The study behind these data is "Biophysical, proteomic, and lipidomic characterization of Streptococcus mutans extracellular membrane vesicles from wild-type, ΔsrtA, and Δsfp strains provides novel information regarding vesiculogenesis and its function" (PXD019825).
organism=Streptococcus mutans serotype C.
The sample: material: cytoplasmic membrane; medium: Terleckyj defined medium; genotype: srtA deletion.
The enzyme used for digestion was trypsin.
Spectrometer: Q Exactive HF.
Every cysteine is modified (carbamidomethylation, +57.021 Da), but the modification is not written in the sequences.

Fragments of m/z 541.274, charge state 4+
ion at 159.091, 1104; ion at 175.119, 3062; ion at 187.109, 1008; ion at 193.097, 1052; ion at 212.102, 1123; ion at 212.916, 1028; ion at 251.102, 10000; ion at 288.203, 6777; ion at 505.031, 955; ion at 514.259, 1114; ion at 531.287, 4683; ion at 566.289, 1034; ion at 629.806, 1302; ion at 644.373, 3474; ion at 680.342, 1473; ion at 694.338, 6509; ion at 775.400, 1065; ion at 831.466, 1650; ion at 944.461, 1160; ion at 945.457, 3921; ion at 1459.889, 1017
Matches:
1) RLTDRYHSTQEMLQDLR: 0.90
Modifications: none | Theoretical neutral mass: 2161.0698 Da | Explained intensity: 51% | Source protein: Serine/threonine-protein kinase StkP (pknB, A0AAX1K050) | Residues the ladder does not order: R1-Q10, Q14-D15
Assignments: 288.20 -> y2 | 694.34 -> b11^2 | 531.29 -> y4 | 644.37 -> y5 | 175.12 -> y1 | 629.81 -> b10^2 | 514.26 -> y4-NH3 | 775.40 -> y6